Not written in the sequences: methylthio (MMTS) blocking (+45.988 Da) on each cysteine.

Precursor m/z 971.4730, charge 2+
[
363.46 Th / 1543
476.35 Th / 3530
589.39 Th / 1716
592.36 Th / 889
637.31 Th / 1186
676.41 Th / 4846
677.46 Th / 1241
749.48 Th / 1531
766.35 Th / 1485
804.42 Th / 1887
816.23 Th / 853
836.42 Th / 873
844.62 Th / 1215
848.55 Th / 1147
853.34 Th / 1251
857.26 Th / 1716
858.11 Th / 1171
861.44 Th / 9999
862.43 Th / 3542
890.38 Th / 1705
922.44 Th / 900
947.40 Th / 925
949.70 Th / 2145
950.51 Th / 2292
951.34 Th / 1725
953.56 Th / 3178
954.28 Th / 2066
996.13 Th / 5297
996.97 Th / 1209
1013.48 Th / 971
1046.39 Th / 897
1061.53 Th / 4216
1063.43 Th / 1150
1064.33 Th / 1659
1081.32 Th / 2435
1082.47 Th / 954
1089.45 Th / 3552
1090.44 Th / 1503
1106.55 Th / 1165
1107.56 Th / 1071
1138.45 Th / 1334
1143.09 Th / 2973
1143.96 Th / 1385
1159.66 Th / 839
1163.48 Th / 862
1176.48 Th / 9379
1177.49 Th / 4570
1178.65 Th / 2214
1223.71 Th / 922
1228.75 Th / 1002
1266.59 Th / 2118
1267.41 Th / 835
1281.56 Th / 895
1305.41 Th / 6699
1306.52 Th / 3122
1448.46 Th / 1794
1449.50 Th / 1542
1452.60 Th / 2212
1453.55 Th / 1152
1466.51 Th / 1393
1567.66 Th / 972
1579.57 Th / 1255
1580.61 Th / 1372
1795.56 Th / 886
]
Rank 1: LDFNFESDLGQSILTDK 0.99
Modified residues: none
Elemental formula: C86H132N20O31
Theoretical neutral mass: 1940.9367 Da
Error: -2.7 ppm
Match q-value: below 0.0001
Protein match: BAT2 N-terminal domain-containing protein (BEMITA_LOCUS12004, A0A9P0AL31)
Protein positions: 1878-1894
Neutral mass: 1940.931 Da
What each peak is:
476.35	y4
589.39	y5 +I
676.41	y6 +S
804.42	y7 +Q
861.44	y8 +G
1089.45	y10 +DL
1176.48	y11 +S
1305.41	y12 +E
1452.60	y13 +F
637.31	b5
766.35	b6 +E
853.34	b7 +S
1081.32	b9 +DL
1138.45	b10 +G
1266.59	b11 +Q
1466.51	b13 +SI
1579.57	b14 +L
1159.66	y11-NH3
749.48	b6-NH3
836.42	b7-NH3
950.51	b8-H2O
1063.43	b9-H2O
1064.33	b9-NH3
677.46	y6 isotope
862.43	y8 isotope
1082.47	b9 isotope
1090.44	y10 isotope
1177.49	y11 isotope
1267.41	b11 isotope
1306.52	y12 isotope
1453.55	y13 isotope
1580.61	b14 isotope

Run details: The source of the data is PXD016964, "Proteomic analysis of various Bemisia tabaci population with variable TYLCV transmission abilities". The sample was prepared from Bemisia tabaci. Whole-body proteomes of nine laboratory-reared whitefly populations from two cryptic species (MEAM1 and MED) differing in their ability to transmit Tomato yellow leaf curl virus were compared. The aim was to find insect and bacterial symbiont proteins associated with efficient virus transmission, with three biological and three technical replicates per population. Sample conditions: material: whole adult insects; medium: cotton seedlings. The protease used was trypsin. Recorded on LTQ Orbitrap Velos. Fragment m/z values are accurate only to about 0.5.